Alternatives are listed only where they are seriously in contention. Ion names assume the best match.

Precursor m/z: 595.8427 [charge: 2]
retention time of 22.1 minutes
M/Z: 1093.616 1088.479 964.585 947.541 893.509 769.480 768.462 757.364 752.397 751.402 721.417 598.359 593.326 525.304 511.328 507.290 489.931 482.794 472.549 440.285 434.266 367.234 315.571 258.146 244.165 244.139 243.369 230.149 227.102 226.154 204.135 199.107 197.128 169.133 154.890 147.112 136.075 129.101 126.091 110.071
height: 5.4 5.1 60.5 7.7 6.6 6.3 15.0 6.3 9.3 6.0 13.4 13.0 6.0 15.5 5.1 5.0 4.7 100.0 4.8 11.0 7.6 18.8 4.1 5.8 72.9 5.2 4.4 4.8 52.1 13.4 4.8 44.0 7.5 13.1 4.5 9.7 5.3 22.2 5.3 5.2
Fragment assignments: 126.091 -> immonium K(ac)-NH3, 129.101 -> y_1-H2O, 147.112 -> y_1, 169.133 -> internal-PV-CO, 197.128 -> internal-PV, 199.107 -> a_2, 226.154 -> y_2-H2O, 227.102 -> b_2, 230.149 -> internal-K(ac)S-CO, 244.165 -> y_2, 258.146 -> internal-K(ac)S, 367.234 -> internal-PVK(ac), 434.266 -> y_8++, 440.285 -> y_4, 482.794 -> y_9++, 511.328 -> y_5, 525.304 -> internal-PVK(ac)SA, 593.326 -> b_5, 598.359 -> y_6, 751.402 -> b_7, 768.462 -> y_7, 947.541 -> y_9-NH3, 964.585 -> y_9, 1093.616 -> y_10
First choice: PEPVK(ac)SAPVPK
Probability: 99%
Modifications: acetylation on K5; Molecular formula: C55H91N13O16; From protein: Histone H2B type 1-M (H2BC14, Q99879); Position in protein: 2-12; Protein's organism: Homo sapiens; Measured neutral mass: 1189.671 Da; Order not fixed by the main ion series: P8-V9

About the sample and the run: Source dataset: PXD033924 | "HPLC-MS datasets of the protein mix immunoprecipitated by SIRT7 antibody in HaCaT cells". The material is from Homo sapiens. Recorded for this sample: strain: HaCaT; material: keratinocyte cell lysate; medium: DMEM with 10% fetal bovine serum. Digestion protease: trypsin. Precursors were fragmented using HCD; instrument: Orbitrap Fusion.